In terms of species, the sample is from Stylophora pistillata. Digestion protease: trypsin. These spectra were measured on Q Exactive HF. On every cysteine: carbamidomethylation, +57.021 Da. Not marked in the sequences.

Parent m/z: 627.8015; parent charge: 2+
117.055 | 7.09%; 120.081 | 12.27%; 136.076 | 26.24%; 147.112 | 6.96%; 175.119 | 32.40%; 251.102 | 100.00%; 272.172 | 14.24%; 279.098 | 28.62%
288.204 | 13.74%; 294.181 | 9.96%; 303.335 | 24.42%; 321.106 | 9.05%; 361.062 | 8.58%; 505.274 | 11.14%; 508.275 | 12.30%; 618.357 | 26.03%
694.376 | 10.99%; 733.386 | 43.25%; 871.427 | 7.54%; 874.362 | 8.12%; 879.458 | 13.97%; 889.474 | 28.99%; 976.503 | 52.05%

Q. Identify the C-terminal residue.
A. R, that is, arginine.

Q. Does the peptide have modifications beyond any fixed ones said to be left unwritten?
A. None.

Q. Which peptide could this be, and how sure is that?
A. DYSGVDLQTTR (very strong, 99%)

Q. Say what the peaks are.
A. 136.076 imm. Y; 175.119 y1; 251.102 a2; 279.098 b2; 505.274 y4; 618.357 y5; 733.386 y6; 889.474 y8; 976.503 y9

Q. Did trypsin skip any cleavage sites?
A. Zero missed sites.

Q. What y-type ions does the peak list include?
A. y1, y4, y5, y6, y8 and y9.